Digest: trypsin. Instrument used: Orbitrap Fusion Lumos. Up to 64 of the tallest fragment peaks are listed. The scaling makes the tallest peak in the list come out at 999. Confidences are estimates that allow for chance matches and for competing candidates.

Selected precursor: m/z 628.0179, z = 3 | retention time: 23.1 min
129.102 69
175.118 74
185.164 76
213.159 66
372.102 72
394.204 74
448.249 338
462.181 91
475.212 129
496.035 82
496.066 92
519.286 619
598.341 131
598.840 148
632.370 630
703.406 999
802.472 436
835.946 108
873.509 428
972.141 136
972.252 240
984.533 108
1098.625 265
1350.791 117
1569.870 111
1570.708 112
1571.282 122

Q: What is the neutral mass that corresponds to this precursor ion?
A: 1881.032 Da, from (m/z − 1.00728) × 3.

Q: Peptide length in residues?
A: Length: 19 residues.

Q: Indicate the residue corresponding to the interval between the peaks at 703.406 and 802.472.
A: The residue mass of valine (V) is 99.068, which matches the gap of 99.066.

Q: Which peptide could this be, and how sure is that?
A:
1. IVKDGSSPPQAVALASSVR (firm)

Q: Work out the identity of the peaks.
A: 175.12 y1, 448.25 y4, 519.29 y5, 632.37 y6, 703.41 y7, 802.47 y8, 873.51 y9, 1098.63 y11, 598.34 y12++, 213.16 b2, 984.53 y10-NH3, 185.16 a2, 394.20 int(PPQA), 598.84 y12++ M+1